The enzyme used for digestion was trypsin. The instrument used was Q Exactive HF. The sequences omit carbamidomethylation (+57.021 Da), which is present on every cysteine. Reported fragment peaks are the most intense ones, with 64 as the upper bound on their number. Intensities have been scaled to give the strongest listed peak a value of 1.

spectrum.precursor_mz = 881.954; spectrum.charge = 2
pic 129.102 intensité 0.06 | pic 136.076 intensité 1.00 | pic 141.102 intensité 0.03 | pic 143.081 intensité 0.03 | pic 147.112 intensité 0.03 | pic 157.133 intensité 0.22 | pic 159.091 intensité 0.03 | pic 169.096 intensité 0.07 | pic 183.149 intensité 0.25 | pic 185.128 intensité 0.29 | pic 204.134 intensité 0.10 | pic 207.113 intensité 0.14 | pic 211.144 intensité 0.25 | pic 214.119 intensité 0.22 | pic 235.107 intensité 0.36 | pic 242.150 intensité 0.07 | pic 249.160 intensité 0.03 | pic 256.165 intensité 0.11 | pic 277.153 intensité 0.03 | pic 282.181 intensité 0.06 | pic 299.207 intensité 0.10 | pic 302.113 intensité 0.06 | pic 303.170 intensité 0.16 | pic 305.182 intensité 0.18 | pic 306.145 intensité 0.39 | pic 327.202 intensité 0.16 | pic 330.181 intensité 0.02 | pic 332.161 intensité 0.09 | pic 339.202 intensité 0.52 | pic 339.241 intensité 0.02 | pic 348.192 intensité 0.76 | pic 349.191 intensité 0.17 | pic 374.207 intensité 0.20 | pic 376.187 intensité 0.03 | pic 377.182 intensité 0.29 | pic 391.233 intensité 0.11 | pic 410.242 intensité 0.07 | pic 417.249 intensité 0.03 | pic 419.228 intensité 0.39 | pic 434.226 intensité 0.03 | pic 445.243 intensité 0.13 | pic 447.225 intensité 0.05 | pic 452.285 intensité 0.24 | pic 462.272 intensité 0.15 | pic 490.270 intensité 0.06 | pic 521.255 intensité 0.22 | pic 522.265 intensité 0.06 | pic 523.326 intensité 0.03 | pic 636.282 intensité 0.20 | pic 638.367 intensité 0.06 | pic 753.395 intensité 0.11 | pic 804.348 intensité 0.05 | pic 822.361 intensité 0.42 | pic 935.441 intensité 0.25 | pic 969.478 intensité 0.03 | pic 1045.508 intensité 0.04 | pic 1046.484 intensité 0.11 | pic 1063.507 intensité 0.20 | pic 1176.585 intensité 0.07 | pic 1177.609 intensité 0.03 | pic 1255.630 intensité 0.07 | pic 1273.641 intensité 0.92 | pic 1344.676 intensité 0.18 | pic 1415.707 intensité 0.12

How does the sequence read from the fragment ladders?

The 2+ precursor at m/z 881.954 corresponds to a neutral mass of 1761.893 Da.

y series, C-terminal residue first, counted from water plus a proton (19.018):
y1 147.112: +128.094 = K
y2 204.134: +57.022 = G
y3 305.182: +101.048 = T
y4 434.226: +129.044 = E
y5 521.255: +87.029 = S
y6 636.282: +115.027 = D
y7 822.361: +186.079 = W
y8 935.441: +113.080 = L/I
y9 1063.507: +128.066 = Q
y10 1176.585: +113.078 = L/I
y11 1273.641: +97.056 = P
y12 1344.676: +71.035 = A
y13 1415.707: +71.031 = A
MH+ - last y ion: 347.19 = a gap, not read here

b ladder, read from the N-terminal end, beginning with a proton (1.007):
b2 185.128: +184.121 = possibly A + L/I
b3 348.192: +163.064 = Y
b4 419.228: +71.036 = A
b5 490.270: +71.042 = A

Sequence with mass gaps: [gap 184.121]YAAPLQLWDSETGK. I and L are not distinguished.

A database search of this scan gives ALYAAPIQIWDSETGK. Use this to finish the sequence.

184.121 = AL (calculated 184.121)
The whole peptide comes to 1761.894 Da, against 1761.893 measured.

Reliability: secure
Peak labels:
  129.102 y1-H2O
  136.076 imm(Y)
  141.102 internal-AP-CO
  143.081 internal-AA
  147.112 y1
  157.133 a2
  159.091 imm(W)
  169.096 internal-AP
  183.149 internal-PI-CO
  185.128 b2
  204.134 y2
  207.113 internal-YA-CO
  211.144 internal-PI
  235.107 internal-YA
  242.150 internal-IQ
  249.160 internal-LY-CO
  277.153 internal-LY
  282.181 internal-API
  302.113 internal-WD
  305.182 y3
  306.145 internal-YAA
  330.181 b3-H2O
  339.202 internal-PIQ
  348.192 b3
  391.233 a4
  410.242 internal-APIQ
  419.228 b4
  434.226 y4
  452.285 internal-PIQI
  462.272 a5
  490.270 b5
  521.255 y5
  636.282 y6
  638.367 internal-PIQIW
  753.395 internal-PIQIWD
  804.348 y7-H2O
  822.361 y7
  935.441 y8
  1046.484 y9-NH3
  1063.507 y9
  1176.585 y10
  1255.630 y11-H2O
  1273.641 y11
  1344.676 y12
  1415.707 y13